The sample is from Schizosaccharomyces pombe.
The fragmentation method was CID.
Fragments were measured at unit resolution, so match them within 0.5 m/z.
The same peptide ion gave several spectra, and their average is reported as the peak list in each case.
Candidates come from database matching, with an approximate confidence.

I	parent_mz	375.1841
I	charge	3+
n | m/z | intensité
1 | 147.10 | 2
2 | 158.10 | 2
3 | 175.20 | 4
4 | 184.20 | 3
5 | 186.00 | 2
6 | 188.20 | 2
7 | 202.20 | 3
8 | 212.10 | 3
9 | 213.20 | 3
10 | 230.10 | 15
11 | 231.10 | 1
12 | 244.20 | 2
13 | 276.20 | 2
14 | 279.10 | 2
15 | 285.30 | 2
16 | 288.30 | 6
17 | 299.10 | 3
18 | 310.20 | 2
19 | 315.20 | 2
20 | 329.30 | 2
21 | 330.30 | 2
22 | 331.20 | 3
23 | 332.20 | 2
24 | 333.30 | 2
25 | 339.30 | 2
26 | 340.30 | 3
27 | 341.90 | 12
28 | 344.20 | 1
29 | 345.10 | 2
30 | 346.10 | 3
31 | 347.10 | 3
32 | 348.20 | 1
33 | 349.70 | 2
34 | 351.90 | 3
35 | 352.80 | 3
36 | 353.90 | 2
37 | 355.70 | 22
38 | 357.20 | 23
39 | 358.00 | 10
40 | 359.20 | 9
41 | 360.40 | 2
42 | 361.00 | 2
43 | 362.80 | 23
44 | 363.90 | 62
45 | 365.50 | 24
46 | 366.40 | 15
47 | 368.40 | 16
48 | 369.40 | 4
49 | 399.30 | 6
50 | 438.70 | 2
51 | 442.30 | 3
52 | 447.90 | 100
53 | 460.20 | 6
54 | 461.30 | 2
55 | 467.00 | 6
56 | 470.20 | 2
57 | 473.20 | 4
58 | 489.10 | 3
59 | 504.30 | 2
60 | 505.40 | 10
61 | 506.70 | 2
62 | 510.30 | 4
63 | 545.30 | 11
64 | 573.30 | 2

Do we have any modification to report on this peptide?
No reportable modification.

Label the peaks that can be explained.
- y(8)^2, 447.90
- b(2), 230.10
- y(6)^2, 341.90
- y(9)^2, 505.40
- b(4), 442.30

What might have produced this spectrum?
NDPDLGLHDK
How sure: very high
Competing matches: none